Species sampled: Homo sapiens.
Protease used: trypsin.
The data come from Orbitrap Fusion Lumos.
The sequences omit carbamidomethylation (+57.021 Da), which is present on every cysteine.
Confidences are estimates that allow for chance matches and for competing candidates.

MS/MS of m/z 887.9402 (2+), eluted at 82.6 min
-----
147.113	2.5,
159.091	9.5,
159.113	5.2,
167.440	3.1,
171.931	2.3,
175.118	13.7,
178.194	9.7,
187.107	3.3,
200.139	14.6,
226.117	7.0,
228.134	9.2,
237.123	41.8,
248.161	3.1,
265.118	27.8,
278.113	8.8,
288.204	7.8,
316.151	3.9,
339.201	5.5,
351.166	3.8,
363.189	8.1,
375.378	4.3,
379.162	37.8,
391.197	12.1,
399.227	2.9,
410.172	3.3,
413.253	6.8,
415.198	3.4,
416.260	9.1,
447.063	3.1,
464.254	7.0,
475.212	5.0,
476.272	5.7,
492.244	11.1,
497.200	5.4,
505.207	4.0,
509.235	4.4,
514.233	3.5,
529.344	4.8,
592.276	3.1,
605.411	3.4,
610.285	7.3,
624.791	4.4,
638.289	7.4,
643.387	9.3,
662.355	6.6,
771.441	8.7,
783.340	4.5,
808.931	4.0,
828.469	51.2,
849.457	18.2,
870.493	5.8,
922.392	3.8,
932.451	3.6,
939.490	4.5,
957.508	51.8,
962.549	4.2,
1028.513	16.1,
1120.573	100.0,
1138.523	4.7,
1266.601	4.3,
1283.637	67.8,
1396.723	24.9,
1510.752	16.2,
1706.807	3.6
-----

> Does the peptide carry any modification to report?
No reportable modification.

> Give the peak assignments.
175.118	y1
288.204	y2
416.260	y3
529.344	y4
643.387	y5
771.441	y6
828.469	y7
957.508	y8
1120.573	y9
1283.637	y10
1396.723	y11
1510.752	y12
265.118	b2
379.162	b3
492.244	b4
939.490	y8-H2O
1266.601	y10-NH3
475.212	b4-NH3
237.123	a2
351.166	a3
200.139	internal NL-CO
228.134	internal NL
278.113	internal YN
391.197	internal YNL

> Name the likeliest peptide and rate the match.
TYNLYYEGQNLQLR - high, 99%